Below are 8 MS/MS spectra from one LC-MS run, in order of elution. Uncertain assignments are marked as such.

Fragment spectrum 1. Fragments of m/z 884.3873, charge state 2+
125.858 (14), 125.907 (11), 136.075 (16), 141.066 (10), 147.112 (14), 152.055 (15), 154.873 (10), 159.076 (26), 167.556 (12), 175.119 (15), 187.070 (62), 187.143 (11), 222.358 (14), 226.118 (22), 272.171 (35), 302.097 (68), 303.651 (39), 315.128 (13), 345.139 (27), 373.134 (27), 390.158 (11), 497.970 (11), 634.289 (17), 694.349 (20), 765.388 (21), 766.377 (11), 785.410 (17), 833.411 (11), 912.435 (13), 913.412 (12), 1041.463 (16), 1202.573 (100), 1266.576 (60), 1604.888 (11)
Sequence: GEDAQPQEM(ox)ASTSFPR at M+1
Probability: 99%
Also possible: n/a
Matched peaks:
m/z 1202.573: y11-CH4SO
m/z 302.097: b3
m/z 187.070: b2
m/z 1266.576: y11
m/z 272.171: y2
m/z 373.134: b4
m/z 345.139: a4
m/z 159.076: a2
m/z 226.118: int QP
m/z 765.388: y7
m/z 694.349: y6
m/z 1041.463: y9
m/z 175.119: y1
m/z 315.128: int DAQ

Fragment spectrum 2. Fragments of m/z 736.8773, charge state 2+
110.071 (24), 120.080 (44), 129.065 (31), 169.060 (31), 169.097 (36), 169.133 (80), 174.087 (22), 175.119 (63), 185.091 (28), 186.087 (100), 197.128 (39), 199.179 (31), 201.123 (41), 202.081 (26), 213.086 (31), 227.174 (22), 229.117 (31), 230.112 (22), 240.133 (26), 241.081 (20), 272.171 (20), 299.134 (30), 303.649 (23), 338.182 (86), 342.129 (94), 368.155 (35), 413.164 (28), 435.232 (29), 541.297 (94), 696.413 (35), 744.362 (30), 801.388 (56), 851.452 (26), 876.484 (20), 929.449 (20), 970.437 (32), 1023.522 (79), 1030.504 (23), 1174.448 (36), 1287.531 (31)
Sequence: LLSQTQGPPDYPR at M+1
Probability: 98%
Also possible: n/a
Matched peaks:
m/z 175.119: y1
m/z 801.388: y7
m/z 199.179: a2
m/z 744.362: y6
m/z 435.232: y3
m/z 1030.504: y9
m/z 227.174: b2
m/z 272.171: y2
m/z 929.449: y8

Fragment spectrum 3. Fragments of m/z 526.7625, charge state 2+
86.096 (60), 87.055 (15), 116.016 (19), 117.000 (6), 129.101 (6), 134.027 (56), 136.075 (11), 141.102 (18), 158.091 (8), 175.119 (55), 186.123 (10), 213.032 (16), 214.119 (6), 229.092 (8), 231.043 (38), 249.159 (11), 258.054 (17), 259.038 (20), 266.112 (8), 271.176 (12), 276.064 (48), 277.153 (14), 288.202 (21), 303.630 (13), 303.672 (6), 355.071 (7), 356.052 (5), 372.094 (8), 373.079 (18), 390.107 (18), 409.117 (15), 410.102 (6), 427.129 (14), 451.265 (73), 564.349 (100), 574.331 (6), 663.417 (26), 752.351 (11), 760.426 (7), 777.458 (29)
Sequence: C(cam)N(deam)NVLYIR
Probability: 99%
Also possible: n/a
Matched peaks:
m/z 564.349: y4
m/z 451.265: y3
m/z 86.096: immonium L/I
m/z 175.119: y1
m/z 276.064: b2
m/z 777.458: y6
m/z 663.417: y5
m/z 288.202: y2
m/z 259.038: b2-NH3
m/z 373.079: b3-NH3
m/z 390.107: b3
m/z 258.054: b2-H2O
m/z 87.055: immonium N
m/z 277.153: int LY
m/z 271.176: y2-NH3
m/z 136.075: immonium Y
m/z 249.159: int LY-CO
m/z 186.123: int NV-CO
m/z 158.091: y1-NH3
m/z 372.094: b3-H2O
m/z 760.426: y6-NH3
m/z 214.119: int NV

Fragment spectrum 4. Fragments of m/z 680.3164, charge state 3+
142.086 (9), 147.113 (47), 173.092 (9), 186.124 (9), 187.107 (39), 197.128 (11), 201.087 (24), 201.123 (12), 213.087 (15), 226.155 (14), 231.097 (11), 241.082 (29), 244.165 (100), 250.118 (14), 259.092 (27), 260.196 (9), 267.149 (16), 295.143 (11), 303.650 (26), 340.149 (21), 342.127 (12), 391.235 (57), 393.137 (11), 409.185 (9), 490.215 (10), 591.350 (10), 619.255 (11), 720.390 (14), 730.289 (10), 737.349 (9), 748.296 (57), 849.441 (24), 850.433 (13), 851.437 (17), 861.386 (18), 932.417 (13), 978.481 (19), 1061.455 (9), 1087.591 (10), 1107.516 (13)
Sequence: SDK(cm)TEEIAEEEETVFPK
Probability: 70%
Also possible: other (prob. 30%)
Matched peaks:
m/z 244.165: y2
m/z 748.296: b6
m/z 391.235: y3
m/z 147.113: y1
m/z 241.082: int EE-H2O
m/z 259.092: int EE
m/z 201.087: int AE
m/z 849.441: y7
m/z 978.481: y8
m/z 861.386: b7
m/z 213.087: int TE-H2O
m/z 720.390: y6
m/z 226.155: y2-H2O
m/z 1107.516: y9
m/z 932.417: b8
m/z 201.123: int TV
m/z 231.097: int TE
m/z 619.255: b5
m/z 490.215: b4
m/z 591.350: y5
m/z 730.289: b6-H2O
m/z 1061.455: b9
m/z 173.092: int AE-CO

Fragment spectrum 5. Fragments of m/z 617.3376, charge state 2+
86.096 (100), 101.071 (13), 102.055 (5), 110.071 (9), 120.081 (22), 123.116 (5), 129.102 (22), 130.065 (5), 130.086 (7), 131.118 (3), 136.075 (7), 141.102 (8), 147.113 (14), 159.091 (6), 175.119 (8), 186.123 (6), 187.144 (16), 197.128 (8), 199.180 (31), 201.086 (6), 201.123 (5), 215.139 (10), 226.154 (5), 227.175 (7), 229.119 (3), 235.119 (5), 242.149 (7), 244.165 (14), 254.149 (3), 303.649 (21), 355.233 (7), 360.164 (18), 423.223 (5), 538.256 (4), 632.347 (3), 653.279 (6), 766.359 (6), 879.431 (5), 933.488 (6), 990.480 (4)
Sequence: unidentified

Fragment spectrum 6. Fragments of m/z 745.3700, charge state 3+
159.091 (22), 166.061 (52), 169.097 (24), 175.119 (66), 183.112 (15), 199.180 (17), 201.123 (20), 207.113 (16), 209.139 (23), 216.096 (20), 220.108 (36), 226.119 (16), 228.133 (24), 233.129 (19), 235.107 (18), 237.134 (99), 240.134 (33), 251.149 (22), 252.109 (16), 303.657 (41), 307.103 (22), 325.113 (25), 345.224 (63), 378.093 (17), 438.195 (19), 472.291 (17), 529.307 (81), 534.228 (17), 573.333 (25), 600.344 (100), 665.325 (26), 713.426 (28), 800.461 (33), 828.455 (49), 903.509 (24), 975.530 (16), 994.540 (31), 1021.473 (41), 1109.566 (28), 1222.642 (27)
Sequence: VHNGM(ox)DDLILDGHNILDGLR at M+1
Probability: 75%
Also possible: VHN(deam)GM(ox)DDLILDGHNILDGLR (prob. 15%)
The extra dalton could be deamidation or an isotope peak.
Matched peaks under the best match:
m/z 237.134: b2
m/z 175.119: y1
m/z 345.224: y3
m/z 800.461: y7
m/z 994.540: y9
m/z 1109.566: y10
m/z 1222.642: y11
m/z 573.333: y5
m/z 209.139: a2
m/z 378.093: int M(ox)DD

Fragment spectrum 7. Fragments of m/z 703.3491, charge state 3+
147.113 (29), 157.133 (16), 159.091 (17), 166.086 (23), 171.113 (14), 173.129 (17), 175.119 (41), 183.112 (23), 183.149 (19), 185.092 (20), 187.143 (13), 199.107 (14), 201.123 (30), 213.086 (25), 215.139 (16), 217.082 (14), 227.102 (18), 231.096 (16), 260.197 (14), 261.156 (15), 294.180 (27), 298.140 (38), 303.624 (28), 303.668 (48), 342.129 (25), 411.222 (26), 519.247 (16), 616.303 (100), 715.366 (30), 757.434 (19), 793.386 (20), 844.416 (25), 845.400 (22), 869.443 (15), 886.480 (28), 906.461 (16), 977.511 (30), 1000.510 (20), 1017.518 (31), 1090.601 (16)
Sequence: LLDM(ox)ADVAVYGVEVPGTEGR at M+1
Probability: 90%
Also possible: n/a
Matched peaks:
m/z 616.303: y6
m/z 175.119: y1
m/z 715.366: y7
m/z 844.416: y8
m/z 845.400: b8
m/z 1000.510: y10
m/z 519.247: y5

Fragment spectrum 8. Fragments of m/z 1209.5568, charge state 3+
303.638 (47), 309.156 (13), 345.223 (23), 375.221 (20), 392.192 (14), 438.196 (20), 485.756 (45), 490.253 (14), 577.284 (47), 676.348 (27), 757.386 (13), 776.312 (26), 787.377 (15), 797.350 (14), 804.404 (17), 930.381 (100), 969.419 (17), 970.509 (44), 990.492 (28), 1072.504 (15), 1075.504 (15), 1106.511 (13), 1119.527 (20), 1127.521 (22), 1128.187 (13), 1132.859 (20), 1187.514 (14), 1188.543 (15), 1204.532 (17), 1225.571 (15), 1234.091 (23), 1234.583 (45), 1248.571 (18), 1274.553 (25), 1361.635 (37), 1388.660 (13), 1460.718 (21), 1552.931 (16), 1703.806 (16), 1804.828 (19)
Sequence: DIPGPGEETFDPWLEHTNEVLEEWQVSDVEK at M+2
Probability: 85%
Also possible: other (prob. 15%)
Matched peaks:
m/z 577.284: y5
m/z 1234.583: y20++ 13C
m/z 1361.635: y11
m/z 990.492: y8
m/z 676.348: y6
m/z 1234.091: y20++
m/z 1460.718: y12
m/z 1132.859: y29+++
m/z 1119.527: y9
m/z 438.196: int PGPGE
m/z 375.221: y3
m/z 1804.828: y15
m/z 1248.571: y10
m/z 804.404: y7
m/z 1703.806: y14
m/z 1225.571: y20-NH3++
m/z 787.377: y7-NH3
m/z 490.253: y4
m/z 309.156: int PGPG

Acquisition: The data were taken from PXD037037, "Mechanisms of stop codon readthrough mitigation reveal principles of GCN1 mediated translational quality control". The study's record names Caenorhabditis elegans and Homo sapiens. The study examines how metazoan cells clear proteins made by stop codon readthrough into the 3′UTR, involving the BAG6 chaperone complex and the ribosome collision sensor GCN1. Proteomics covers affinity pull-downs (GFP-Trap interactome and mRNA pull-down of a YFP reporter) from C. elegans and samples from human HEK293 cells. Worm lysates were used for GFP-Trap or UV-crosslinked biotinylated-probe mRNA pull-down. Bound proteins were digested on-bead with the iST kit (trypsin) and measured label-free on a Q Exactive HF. The peptides result from digestion with trypsin. Acquisition: HCD on Q Exactive HF.